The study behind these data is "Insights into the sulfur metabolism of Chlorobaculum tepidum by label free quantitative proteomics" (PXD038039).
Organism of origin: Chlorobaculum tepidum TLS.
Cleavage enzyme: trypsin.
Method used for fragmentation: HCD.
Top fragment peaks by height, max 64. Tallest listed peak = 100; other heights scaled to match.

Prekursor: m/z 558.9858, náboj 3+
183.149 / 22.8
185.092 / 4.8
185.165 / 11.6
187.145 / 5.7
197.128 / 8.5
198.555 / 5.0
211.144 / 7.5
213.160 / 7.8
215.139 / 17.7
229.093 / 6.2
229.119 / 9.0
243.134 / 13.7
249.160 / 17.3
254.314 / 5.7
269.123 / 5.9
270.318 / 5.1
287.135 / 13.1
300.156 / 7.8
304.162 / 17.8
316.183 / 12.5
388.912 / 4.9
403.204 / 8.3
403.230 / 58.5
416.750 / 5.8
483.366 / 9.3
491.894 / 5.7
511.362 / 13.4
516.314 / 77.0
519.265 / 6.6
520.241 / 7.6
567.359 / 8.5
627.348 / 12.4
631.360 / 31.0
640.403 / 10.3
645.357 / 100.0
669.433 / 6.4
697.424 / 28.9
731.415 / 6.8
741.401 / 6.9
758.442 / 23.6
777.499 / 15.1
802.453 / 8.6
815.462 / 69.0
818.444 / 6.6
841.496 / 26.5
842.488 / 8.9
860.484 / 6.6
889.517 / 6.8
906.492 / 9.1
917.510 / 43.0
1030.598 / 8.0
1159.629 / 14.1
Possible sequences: {"KIVGLEGYGLEIVER": "99%"}
Elemental formula: C76H127N19O23; Calculated mass: 1673.9352 Da; Mass error: +0.2 ppm; Intensity explained: 68%; Cleavages seen: 9 of 14; Organism: Chlorobaculum tepidum; Stretches of unproven order: K1-L5, E14-R15
Identified fragments: IV-CO internal at 185.165 | IV internal at 213.160 | LE-CO internal at 215.139 | VE internal at 229.119 | LE internal at 243.134 | y2-NH3 at 287.135 | GLE internal at 300.156 | y2 at 304.162 | y3 at 403.230 | a5 at 483.366 | b5 at 511.362 | y4 at 516.314 | y5-H2O at 627.348 | b6 at 640.403 | y5 at 645.357 | a7 at 669.433 | b7 at 697.424 | y6 at 758.442 | y7 at 815.462 | b8 at 860.484 | a9 at 889.517 | b9 at 917.510 | b10 at 1030.598 | b11 at 1159.629